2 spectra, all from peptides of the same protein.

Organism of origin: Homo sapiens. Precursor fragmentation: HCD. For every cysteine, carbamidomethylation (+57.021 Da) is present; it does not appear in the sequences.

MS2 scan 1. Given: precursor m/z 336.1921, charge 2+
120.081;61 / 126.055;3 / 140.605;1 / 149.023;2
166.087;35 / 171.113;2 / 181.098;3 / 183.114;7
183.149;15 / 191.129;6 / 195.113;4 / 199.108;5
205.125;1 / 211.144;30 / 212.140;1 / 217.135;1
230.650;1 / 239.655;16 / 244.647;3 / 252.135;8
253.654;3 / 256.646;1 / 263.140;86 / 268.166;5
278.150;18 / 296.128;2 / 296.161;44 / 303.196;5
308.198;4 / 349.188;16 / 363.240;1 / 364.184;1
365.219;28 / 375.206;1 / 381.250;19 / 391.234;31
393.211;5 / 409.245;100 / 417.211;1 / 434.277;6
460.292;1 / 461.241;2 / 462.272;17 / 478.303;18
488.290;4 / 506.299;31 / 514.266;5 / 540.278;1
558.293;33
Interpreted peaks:
* 166.087 = y1+ +F
* 263.140 = y2+ +P
* 364.184 = y3+ +T
* 461.241 = y4+ +P
* 558.293 = y5+ +P
* 211.144 = b2+ +IP
* 308.198 = b3+ +P
* 409.245 = b4+ +T
* 506.299 = b5+ +P
* 540.278 = y5-H2O+
* 391.234 = b4-H2O+
* 488.290 = b5-H2O+
* 183.149 = a2+
* 381.250 = a4+
* 478.303 = a5+
* 171.113 = int PT-CO
* 181.098 = int PT-H2O
* 195.113 = int PP
* 199.108 = int PT
* 278.150 = int PPT-H2O
* 296.161 = int PPT
* 393.211 = int PPTP
* 120.081 = Imm-F
First choice: IPPTPF
Match probability: 95%
Other contenders: none in contention

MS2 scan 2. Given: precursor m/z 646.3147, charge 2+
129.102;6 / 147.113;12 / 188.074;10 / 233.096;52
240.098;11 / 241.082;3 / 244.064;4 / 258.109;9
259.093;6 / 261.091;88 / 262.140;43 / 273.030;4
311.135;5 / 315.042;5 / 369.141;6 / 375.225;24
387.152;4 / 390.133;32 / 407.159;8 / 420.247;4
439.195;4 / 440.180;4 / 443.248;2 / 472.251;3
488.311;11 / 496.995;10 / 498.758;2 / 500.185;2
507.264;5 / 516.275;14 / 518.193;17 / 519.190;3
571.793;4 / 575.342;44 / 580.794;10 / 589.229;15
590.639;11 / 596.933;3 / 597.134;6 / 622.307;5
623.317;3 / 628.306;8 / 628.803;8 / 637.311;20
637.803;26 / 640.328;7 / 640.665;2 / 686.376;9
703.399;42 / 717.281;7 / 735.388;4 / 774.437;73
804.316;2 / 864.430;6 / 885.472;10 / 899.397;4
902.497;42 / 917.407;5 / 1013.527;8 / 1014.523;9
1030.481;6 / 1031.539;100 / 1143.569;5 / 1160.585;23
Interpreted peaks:
* 147.113 = y1+ +K
* 262.140 = y2+ +D
* 375.225 = y3+ +I
* 488.311 = y4+ +L
* 575.342 = y5+ +S
* 703.399 = y6+ +Q
* 774.437 = y7+ +A
* 902.497 = y8+ +Q
* 1031.539 = y9+ +E
* 516.275 = y9++
* 1160.585 = y10+ +E
* 580.794 = y10++
* 261.091 = b2+ +ME
* 390.133 = b3+ +E
* 518.193 = b4+ +Q
* 589.229 = b5+ +A
* 804.316 = b7+ +QS
* 917.407 = b8+ +L
* 1030.481 = b9+ +I
* 129.102 = y1-H2O+
* 686.376 = y6-NH3+
* 885.472 = y8-NH3+
* 1013.527 = y9-H2O+
* 507.264 = y9-H2O++
* 571.793 = y10-H2O++
* 500.185 = b4-H2O+
* 899.397 = b8-H2O+
* 233.096 = a2+
* 637.311 = precursor-H2O++
* 637.803 = precursor-NH3++
* 240.098 = int EQ-H2O
* 241.082 = int EE-H2O
* 258.109 = int EQ
* 259.093 = int EE
* 369.141 = int EEQ-H2O
* 387.152 = int EEQ
* 1014.523 = y9-H2O+ isotope
First choice: MEEQAQSLIDK
Match probability: 99%
Other contenders: none in contention

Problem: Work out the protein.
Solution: U1 small nuclear ribonucleoprotein C (SNRPC, P09234).

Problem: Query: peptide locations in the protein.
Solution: MEEQAQSLIDK (42-52), IPPTPF (62-67).

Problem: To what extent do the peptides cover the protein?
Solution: Sequence coverage: 17/159 residues, 11%.